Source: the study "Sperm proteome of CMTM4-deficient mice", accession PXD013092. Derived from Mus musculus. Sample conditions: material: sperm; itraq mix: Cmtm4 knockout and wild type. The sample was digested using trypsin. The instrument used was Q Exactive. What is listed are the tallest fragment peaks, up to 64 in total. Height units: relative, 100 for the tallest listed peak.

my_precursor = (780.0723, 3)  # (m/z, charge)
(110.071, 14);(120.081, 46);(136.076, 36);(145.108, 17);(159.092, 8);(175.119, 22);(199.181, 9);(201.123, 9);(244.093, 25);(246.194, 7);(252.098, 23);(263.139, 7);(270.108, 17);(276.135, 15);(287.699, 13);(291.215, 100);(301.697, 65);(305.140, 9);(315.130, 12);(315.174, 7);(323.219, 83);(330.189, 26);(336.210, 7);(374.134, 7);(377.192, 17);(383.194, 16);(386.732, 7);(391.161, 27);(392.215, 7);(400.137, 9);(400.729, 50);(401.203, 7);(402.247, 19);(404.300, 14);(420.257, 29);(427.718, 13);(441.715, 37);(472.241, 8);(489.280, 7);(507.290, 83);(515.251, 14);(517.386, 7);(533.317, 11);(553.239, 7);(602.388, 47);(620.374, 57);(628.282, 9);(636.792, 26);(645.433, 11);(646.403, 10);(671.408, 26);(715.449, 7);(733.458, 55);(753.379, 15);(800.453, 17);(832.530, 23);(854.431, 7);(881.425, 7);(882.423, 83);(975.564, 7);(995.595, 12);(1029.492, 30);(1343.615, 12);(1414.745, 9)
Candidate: [iTRAQ4plex]-GQK[iTRAQ4plex]C[Trioxidation]EFQDAYVLLSEK[iTRAQ4plex] - high
Mass error: +2.7 ppm
Explained intensity: 68%
Backbone bonds with an ion: 13 of 15
Annotated peaks:
120.08  imm. F
136.08  imm. Y
145.11  cleaved tag
201.12  internal LS
244.09  internal QD
263.14  internal YV
276.14  internal FQ
291.22  y1+
301.70  b3++
315.13  internal QDA
330.19  b2+
377.19  b4++
391.16  internal FQD
402.25  y2-H2O+
420.26  y2+
441.72  b5++
489.28  y3-H2O+
507.29  y3+
515.25  b6++
553.24  internal K[iTRAQ4plex]C[Trioxidation]E
602.39  b3+
620.37  y4+
628.28  b8-NH3++
636.79  b8++
715.45  y5-H2O+
733.46  y5+
753.38  b4+
832.53  y6+
854.43  a5+
882.42  b5+
995.60  y7+
1029.49  b6+
1343.62  b9+